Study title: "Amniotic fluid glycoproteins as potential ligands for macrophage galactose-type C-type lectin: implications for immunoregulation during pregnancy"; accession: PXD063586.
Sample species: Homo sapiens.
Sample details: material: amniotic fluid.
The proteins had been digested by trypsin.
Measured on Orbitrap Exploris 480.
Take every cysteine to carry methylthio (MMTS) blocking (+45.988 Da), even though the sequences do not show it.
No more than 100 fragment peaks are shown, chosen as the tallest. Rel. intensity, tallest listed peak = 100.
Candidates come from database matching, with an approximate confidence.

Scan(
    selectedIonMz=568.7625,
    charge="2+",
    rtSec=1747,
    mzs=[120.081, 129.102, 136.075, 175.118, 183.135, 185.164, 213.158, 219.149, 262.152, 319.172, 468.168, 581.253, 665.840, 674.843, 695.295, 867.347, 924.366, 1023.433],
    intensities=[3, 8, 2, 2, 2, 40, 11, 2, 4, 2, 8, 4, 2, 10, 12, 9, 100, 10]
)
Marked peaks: y1 at 175.118, a2 at 185.164, b2 at 213.158, y3 at 319.172, y4 at 468.168, y5 at 581.253, y6 at 695.295, y8 at 867.347, y9 at 924.366, y10 at 1023.433
Proposed sequence: LVGGDNLCSGR, 0.99
Modifications: only the fixed ones; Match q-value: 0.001; From protein: CD5 antigen-like (CD5L, O43866); Species: Homo sapiens